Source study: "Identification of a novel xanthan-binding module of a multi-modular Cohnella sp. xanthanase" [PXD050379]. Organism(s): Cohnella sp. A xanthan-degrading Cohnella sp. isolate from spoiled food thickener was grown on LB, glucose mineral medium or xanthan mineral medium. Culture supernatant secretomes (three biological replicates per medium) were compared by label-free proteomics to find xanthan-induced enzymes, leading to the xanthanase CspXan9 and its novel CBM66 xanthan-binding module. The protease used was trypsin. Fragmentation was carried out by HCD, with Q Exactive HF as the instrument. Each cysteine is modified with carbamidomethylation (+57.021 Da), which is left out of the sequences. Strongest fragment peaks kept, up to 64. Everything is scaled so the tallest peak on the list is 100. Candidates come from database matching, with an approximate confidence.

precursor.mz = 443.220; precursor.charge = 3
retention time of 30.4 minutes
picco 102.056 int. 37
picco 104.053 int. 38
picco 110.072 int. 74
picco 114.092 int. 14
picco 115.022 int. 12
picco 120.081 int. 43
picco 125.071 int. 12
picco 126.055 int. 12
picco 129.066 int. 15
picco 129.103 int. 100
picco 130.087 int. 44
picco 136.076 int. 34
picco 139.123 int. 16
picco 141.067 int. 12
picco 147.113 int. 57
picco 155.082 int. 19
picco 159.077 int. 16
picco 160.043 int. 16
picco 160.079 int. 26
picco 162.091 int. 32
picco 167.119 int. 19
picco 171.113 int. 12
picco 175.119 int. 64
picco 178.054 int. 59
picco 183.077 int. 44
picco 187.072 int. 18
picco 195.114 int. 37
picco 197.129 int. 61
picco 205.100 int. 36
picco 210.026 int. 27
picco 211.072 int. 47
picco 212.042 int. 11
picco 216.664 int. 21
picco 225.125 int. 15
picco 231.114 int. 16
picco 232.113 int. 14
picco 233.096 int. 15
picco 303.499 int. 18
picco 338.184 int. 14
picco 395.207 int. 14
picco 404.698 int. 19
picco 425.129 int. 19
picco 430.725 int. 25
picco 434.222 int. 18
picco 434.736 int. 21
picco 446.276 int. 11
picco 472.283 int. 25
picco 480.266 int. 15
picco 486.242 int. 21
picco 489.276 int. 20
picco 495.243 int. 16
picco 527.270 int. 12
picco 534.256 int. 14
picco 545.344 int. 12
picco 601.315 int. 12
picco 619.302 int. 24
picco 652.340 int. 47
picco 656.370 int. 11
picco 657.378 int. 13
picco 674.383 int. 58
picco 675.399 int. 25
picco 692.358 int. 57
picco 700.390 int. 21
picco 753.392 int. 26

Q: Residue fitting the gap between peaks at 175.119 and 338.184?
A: Observed difference: 163.065. Matching residue: tyrosine (Y). Residue mass: 163.063.

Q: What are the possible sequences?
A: (pyro)-QINEADAHKYR (prob. 0.99)

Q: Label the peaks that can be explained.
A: [(102.06, "immonium E"), (110.07, "immonium H"), (136.08, "immonium Y"), (175.12, "y_1"), (197.13, "a_2"), (225.13, "b_2"), (338.18, "y_2"), (395.21, "y_6(2+)"), (430.73, "y_7(2+)"), (486.24, "y_8-H2O(2+)"), (495.24, "y_8(2+)"), (674.38, "y_5")]

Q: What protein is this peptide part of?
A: Flotillin family protein (KB449_15910, A0ABT6TI35, Cohnella hashimotonis), residues 342 to 352.

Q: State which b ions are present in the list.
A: b2.

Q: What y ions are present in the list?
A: y1, y2, y5, y6, y7 and y8.